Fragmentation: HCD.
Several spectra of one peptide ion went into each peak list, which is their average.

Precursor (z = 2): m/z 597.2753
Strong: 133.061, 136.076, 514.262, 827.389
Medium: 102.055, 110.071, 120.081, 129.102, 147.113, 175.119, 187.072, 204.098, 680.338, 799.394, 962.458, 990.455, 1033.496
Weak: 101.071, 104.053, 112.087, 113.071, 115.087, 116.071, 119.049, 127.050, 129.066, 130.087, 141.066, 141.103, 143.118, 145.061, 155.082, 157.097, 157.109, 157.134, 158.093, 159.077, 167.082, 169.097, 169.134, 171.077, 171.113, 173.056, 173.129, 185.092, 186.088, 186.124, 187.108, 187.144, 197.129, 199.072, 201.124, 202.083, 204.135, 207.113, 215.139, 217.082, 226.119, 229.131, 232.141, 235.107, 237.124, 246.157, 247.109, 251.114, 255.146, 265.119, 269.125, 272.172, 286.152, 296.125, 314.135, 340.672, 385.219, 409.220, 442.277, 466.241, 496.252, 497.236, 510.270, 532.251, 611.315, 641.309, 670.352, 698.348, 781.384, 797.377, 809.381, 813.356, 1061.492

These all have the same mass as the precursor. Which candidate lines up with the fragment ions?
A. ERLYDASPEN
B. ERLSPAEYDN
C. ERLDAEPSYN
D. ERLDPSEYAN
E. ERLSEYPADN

D: ERLDPSEYAN. Count of matched b and y ions: 3 for A, 3 for B, 5 for C, 9 for D and 3 for E.

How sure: near certain
Peak annotations: 136.076 [imm(Y)]; 514.262 [b4]; 827.389 [b7]; 133.061 [y1]; 799.394 [a7]; 962.458 [a8]; 187.072 [y2-NH3]; 204.098 [y2]; 1033.496 [a9]; 102.055 [a1]; 990.455 [b8]; 680.338 [b6-H2O]; 698.348 [b6]; 207.113 [int YA-CO]; 235.107 [int YA]; 269.125 [b2-NH3]; 112.087 [imm(R-NH3)]; 496.252 [b4-H2O]; 809.381 [b7-H2O]; 286.152 [b2]; 670.352 [a6]; 314.135 [int PSE]; 1061.492 [b9]; 199.072 [int SE-H2O]; 497.236 [b4-NH3]; 385.219 [int RLD]; 611.315 [b5]; 185.092 [int PS]; 340.672 [b6-H2O^2]; 157.097 [int PS-CO]; 296.125 [int PSE-H2O]; 167.082 [int PS-H2O]; 186.088 [y2-H2O]; 217.082 [int SE]